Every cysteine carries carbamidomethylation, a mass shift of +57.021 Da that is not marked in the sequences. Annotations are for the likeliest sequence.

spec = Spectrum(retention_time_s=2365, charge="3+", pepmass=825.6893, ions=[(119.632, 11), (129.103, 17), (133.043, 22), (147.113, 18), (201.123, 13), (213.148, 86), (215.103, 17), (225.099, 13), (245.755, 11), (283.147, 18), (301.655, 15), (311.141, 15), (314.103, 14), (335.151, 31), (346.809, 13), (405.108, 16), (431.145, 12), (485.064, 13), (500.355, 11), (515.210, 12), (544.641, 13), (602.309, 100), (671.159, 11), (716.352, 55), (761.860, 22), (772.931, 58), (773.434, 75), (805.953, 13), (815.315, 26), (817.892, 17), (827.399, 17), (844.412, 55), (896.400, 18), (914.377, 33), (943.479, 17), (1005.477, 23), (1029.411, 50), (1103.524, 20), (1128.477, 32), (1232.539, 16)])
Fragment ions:
m/z 133.04: imm. C(cam)
m/z 215.10: internal VD
m/z 225.10: b2
m/z 301.66: y5^2
m/z 335.15: y2
m/z 405.11: internal DEC
m/z 515.21: b10^2
m/z 602.31: y5
m/z 716.35: y6
m/z 815.32: b8
m/z 844.41: y7
m/z 914.38: b9
m/z 943.48: y8
m/z 1029.41: b10
m/z 1103.52: y9
m/z 1128.48: b11
m/z 1232.54: y10
Assignment: SHSTDDTAVDVDECVQNPGICR, probability 0.99
Theoretical neutral mass: 2474.0438 Da
Matched intensity: 51%
Cleavages seen: 12 of 21
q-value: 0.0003
Source protein: Fibrillin-1 (fbn1, A0AC58HW06)
Position in protein: 2156-2177
Species: Danio rerio

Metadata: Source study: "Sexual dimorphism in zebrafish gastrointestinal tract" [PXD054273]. Biological source: Danio rerio. Conditions of this sample: material: gastrointestinal tract. Enzyme: trypsin. Peptides were fragmented with HCD and the spectra were recorded on Q Exactive HF.